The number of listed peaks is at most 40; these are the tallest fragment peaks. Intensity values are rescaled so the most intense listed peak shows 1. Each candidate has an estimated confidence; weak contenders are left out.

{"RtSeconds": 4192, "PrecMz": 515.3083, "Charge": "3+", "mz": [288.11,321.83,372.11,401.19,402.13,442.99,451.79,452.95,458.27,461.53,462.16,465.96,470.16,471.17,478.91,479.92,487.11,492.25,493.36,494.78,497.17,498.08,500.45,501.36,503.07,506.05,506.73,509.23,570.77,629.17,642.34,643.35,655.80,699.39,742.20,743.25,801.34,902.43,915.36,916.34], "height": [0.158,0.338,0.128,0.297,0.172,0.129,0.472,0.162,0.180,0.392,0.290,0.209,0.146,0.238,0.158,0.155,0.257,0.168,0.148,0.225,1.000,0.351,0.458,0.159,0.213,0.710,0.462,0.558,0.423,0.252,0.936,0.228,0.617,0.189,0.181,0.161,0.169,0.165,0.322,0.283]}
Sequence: IFKPSEVTPLTALK
Confidence: 0.70
Next best: other (prob. 0.30)
Fragment ions: y(6)(2+) (321.83), b(7) (801.34), b(7)(2+) (401.19), b(8) +T (902.43), b(8)(2+) (451.79), b(9)(2+) +P (500.45), b(13)(2+) (699.39), b(8)-H2O(2+) (442.99), a(4) (458.27), y(7)(2+) or b(3)-NH3 (372.11), y(6) or y(12)(2+) (642.34), prec-H2O(3+) (509.23)

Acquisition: Taxon: Escherichia coli. Recorded for this sample: method: C18 nanoLC, Orbitrap Fusion Lumos, positive mode, DDA CID. The digestion used trypsin. The fragmentation method was CID. Low-resolution MS/MS; allow 0.5 m/z on fragment masses.